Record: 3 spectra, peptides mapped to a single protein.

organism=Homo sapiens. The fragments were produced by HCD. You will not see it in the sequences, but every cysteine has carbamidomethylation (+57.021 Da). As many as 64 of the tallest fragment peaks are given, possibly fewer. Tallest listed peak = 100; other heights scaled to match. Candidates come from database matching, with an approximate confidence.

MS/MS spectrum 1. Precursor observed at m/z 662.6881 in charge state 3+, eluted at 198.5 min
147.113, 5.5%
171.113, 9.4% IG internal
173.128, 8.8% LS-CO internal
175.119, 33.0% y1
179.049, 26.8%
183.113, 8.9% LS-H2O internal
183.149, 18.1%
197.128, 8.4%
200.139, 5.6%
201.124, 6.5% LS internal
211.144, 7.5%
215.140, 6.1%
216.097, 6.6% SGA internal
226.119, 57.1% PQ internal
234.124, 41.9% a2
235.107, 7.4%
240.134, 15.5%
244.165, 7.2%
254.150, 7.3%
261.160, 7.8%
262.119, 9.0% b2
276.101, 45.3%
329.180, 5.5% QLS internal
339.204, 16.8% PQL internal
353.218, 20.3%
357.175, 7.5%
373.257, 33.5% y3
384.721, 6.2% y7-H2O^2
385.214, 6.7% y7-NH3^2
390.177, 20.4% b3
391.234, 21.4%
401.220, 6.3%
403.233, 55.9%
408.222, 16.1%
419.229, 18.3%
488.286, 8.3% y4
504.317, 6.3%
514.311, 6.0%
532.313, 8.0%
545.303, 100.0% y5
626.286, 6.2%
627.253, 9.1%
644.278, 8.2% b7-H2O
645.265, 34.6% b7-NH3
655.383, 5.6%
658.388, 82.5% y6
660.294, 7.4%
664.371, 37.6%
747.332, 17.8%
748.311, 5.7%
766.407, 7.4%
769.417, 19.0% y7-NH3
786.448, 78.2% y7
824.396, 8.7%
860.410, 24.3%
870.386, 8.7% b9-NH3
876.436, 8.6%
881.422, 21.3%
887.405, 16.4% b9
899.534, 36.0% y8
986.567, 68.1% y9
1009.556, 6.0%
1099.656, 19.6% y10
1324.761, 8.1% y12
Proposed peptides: {"NFQGSGAPQLSLQIGDVVR": "99%"}

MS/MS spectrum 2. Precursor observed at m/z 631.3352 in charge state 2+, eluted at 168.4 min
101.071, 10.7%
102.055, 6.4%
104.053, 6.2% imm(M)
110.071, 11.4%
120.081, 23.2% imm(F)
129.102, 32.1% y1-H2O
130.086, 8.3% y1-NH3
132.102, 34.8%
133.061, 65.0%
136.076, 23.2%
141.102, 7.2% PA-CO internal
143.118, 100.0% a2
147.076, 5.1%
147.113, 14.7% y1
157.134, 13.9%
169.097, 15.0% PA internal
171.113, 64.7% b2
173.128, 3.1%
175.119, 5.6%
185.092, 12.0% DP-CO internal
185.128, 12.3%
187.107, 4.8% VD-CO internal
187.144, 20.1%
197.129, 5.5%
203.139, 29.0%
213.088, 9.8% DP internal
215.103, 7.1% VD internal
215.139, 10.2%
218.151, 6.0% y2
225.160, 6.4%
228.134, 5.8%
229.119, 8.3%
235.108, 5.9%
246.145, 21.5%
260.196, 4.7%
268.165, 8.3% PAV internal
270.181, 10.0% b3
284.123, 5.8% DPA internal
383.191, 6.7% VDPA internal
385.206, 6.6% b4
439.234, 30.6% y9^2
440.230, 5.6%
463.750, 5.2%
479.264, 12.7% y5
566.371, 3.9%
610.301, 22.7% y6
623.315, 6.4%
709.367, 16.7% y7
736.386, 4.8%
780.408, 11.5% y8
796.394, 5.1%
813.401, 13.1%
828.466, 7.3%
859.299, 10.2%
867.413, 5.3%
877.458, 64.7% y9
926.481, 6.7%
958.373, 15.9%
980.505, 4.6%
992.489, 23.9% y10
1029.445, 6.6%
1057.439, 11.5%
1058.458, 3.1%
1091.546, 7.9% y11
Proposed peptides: {"GIVDPAVMGGFAK": "99%"}

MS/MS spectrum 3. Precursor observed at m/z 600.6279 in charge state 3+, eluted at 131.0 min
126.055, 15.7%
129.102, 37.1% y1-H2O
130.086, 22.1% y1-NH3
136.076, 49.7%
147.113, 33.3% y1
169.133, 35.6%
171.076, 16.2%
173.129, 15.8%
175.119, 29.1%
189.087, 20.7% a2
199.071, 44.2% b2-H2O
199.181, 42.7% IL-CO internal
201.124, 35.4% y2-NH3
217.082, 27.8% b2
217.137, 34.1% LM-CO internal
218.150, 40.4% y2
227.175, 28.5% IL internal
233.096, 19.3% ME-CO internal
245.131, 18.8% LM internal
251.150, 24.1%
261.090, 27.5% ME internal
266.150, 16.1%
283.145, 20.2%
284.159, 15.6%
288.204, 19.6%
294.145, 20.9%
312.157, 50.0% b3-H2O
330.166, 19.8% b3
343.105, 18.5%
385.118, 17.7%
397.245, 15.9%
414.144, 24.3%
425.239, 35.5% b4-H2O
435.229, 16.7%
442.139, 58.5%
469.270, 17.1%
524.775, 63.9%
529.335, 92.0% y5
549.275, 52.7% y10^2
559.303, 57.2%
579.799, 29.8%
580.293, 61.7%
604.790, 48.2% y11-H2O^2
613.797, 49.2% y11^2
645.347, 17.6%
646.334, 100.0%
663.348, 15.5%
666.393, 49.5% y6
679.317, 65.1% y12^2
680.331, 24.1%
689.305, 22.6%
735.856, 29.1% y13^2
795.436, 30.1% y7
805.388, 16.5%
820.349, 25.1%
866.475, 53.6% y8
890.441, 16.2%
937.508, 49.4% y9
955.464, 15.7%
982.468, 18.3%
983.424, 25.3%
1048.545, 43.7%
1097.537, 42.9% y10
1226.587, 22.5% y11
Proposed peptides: {"ESILMECAAEHPTIAK": "99%"}

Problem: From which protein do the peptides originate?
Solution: Dedicator of cytokinesis protein 2 (DOCK2, Q92608).